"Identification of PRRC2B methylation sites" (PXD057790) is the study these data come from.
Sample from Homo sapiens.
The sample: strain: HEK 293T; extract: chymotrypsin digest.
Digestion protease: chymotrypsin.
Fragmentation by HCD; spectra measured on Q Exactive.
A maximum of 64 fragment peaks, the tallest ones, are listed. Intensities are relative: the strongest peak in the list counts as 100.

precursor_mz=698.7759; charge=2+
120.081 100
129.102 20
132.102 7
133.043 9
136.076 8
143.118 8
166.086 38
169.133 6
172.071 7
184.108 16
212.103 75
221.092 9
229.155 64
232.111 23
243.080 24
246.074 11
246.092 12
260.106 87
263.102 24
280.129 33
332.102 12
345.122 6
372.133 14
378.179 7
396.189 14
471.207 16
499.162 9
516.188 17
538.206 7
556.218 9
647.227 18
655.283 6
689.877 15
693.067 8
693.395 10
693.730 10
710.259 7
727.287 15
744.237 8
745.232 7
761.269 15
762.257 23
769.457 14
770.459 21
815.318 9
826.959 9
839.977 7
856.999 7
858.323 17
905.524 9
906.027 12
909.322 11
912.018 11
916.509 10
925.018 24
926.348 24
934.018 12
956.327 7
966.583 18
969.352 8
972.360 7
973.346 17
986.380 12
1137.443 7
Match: VC(+57.02)PNPSC(+57.02)GNMNF, probability 99%
Modified residues: carbamidomethylation on C2 and carbamidomethylation on C7
Calculated monoisotopic mass: 1395.5370 Da
Precursor error: +0.2 ppm
Intensity explained: 45%
Bonds covered: 7 of 11
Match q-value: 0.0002
From protein: TATA-binding protein-associated factor 2N (TAF15, Q92804)
Residues: 359-370
Observed mass: 1395.537 Da
Peak assignments: 120.081 [immonium F], 133.043 [immonium C(cam)], 166.086 [y1], 232.111 [a2], 260.106 [b2], 263.102 [y2-17], 280.129 [y2], 332.102 [int C(+57.02)GN], 345.122 [int PSC(+57.02)], 372.133 [int C(+57.02)PN], 396.189 [int PNPS], 471.207 [b4], 516.188 [int PSC(+57.02)GN], 556.218 [int PNPSC(+57.02)], 647.227 [int PSC(+57.02)GNM], 655.283 [b6], 815.318 [b7], 909.322 [y8-17], 926.348 [y8], 969.352 [b9-17], 986.380 [b9], 1137.443 [y10]